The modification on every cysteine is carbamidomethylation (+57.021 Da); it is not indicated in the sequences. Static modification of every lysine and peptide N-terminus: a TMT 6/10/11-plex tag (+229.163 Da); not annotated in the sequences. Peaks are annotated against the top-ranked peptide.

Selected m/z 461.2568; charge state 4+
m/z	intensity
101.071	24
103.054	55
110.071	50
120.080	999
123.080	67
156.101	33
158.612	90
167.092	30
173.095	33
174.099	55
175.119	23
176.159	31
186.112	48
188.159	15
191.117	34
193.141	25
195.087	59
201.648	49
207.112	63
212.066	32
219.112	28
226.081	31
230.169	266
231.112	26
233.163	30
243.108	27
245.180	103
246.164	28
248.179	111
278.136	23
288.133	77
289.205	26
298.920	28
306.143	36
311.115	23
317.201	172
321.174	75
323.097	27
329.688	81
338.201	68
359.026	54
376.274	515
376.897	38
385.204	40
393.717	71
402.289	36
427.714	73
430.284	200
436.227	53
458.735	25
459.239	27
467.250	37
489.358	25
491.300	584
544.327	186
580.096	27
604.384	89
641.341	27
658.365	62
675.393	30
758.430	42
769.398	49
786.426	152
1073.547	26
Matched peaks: 376.27 -> y1, 491.30 -> y2, 604.38 -> y3, 317.20 -> b1, 430.28 -> b2, 544.33 -> b3, 658.37 -> b4, 786.43 -> b5, 641.34 -> b4-NH3, 769.40 -> b5-NH3, 1073.55 -> b8-H2O, 289.21 -> a1, 402.29 -> a2, 758.43 -> a5, 191.12 -> internal FA-CO, 219.11 -> internal FA, 243.11 -> internal NQ, 288.13 -> internal FAS-H2O, 306.14 -> internal FAS, 101.07 -> imm(Q), 120.08 -> imm(F), 230.17 -> intact tag
Peptide call: SLNNQFASFIDK
Posterior probability: 99%
Elemental formula: C78[13C]8H134N18[15N]2O24 | Error: -5.9 ppm | Bonds covered: 8 of 11 | Residues the ladder does not order: F6-F9

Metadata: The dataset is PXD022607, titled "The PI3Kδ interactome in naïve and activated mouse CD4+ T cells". Organism of origin: Mus musculus. Sample conditions: material: CD4+ T cell blasts; extract: streptavidin affinity purification; mixed: p110δ-AviTag vs control pull-down, unstimulated vs TCR-stimulated. Peptides were produced with trypsin as the protease. Note that the data were acquired on Q Exactive Plus with HCD fragmentation.